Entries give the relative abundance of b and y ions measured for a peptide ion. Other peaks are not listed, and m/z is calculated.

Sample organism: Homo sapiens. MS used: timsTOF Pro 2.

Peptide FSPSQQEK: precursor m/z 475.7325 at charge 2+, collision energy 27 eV
> 235.108 <164> = b2
> 404.214 <230> = y3
> 419.193 <89> = b4
> 532.273 <243> = y4
> 619.305 <417> = y5
> 716.357 <999> = y6
> 803.389 <273> = y7

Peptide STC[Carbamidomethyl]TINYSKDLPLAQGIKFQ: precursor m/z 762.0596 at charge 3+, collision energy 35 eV
> 268.166 <241> = y4++
> 294.145 <317> = y2
> 349.118 <298> = b3
> 422.240 <328> = y3
> 450.165 <324> = b4
> 501.293 <999> = y9++
> 528.245 <185> = b9++
> 535.324 <189> = y4
> 557.835 <302> = y10++
> 563.249 <264> = b5
> 585.758 <192> = b10++
> 592.345 <539> = y5
> 642.300 <90> = b11++
> 677.292 <158> = b6
> 679.396 <124> = y12++
> 690.827 <287> = b12++
> 720.404 <690> = y6
> 722.912 <539> = y13++
> 747.369 <249> = b13++
> 782.887 <230> = b14++
> 791.441 <222> = y7
> 804.443 <336> = y14++
> 840.356 <87> = b7
> 846.917 <147> = b15++
> 861.465 <275> = y15++
> 875.427 <200> = b16++
> 904.525 <189> = y8
> 918.007 <238> = y16++
> 927.388 <177> = b8
> 968.531 <422> = y17++
> 996.017 <317> = b18++
> 1001.578 <419> = y9
> 1048.546 <441> = y18++
> 1055.483 <147> = b9
> 1069.551 <177> = b19++
> 1114.662 <79> = y10
> 1170.510 <162> = b10
> 1283.594 <268> = b11

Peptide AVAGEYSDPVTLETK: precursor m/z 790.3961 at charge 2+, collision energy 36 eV
> 242.150 <722> = b3
> 248.160 <421> = y2
> 299.171 <650> = b4
> 377.203 <770> = y3
> 428.214 <759> = b5
> 490.287 <903> = y4
> 591.277 <759> = b6
> 591.335 <626> = y5
> 678.309 <782> = b7
> 787.456 <999> = y7
> 793.336 <120> = b8
> 902.483 <156> = y8
> 989.457 <337> = b10
> 989.515 <891> = y9
> 1090.505 <710> = b11
> 1152.578 <855> = y10
> 1281.621 <132> = y11
> 1338.642 <614> = y12
> 1409.679 <433> = y13

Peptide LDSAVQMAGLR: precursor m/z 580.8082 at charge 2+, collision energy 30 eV
> 316.150 <217> = b3
> 345.224 <203> = y3
> 387.187 <178> = b4
> 416.262 <270> = y4
> 486.256 <191> = b5
> 547.302 <307> = y5
> 614.314 <111> = b6
> 675.361 <999> = y6
> 745.355 <187> = b7
> 774.429 <330> = y7
> 816.392 <78> = b8
> 845.466 <198> = y8
> 932.498 <288> = y9
> 1047.525 <122> = y10

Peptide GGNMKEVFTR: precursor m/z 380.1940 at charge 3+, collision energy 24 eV
> 276.167 <191> = y2
> 360.134 <214> = b4
> 390.224 <355> = y6++
> 423.235 <493> = y3
> 455.744 <260> = y7++
> 488.229 <115> = b5
> 512.766 <227> = y8++
> 522.303 <999> = y4
> 541.277 <243> = y9++
> 617.271 <539> = b6
> 651.346 <638> = y5
> 716.340 <184> = b7
> 779.441 <355> = y6
> 910.482 <200> = y7